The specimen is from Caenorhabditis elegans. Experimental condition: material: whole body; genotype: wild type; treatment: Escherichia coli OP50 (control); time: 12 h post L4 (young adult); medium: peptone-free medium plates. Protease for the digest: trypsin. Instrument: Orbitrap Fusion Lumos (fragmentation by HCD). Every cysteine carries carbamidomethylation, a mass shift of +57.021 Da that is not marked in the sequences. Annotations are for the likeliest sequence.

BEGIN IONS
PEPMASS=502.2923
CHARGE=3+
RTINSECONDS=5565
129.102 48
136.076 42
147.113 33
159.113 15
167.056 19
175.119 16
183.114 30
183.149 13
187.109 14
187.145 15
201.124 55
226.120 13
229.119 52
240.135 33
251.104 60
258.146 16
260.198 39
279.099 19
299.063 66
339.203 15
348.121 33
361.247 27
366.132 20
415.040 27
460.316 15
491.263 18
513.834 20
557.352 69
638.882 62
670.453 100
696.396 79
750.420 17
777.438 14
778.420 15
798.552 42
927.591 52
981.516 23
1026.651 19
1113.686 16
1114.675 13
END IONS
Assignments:
| m/z | ion |
|---|---|
| 147.113 | y1 +K |
| 260.198 | y2 +I |
| 361.247 | y3 +T |
| 460.316 | y4 +V |
| 670.453 | y6 +PI |
| 798.552 | y7 +K |
| 927.591 | y8 +E |
| 1026.651 | y9 +V |
| 513.834 | y9(2+) |
| 1113.686 | y10 +S |
| 557.352 | y10(2+) |
| 638.882 | y11(2+) +Y |
| 696.396 | y12(2+) +D |
| 229.119 | b2 +LD |
| 129.102 | y1-18 |
| 201.124 | a2 |
| 159.113 | int. SV-28 |
| 187.109 | int. SV |
| 240.135 | int. EK-18 |
| 251.104 | int. YS |
| 258.146 | int. EK |
| 279.099 | int. DY |
| 348.121 | int. DYS-18 |
| 366.132 | int. DYS |
| 136.076 | immonium Y |
First choice: LDYSVEKPIVTIK
Reliability: very strong
Lower-ranked matches: none close
Chemical formula: C70H117N15O21 | Cleavages seen: 11 of 12 | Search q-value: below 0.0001 | Protein match: xanthine dehydrogenase (xdh-1, O17892) | Order not fixed by the main ion series: P8-I9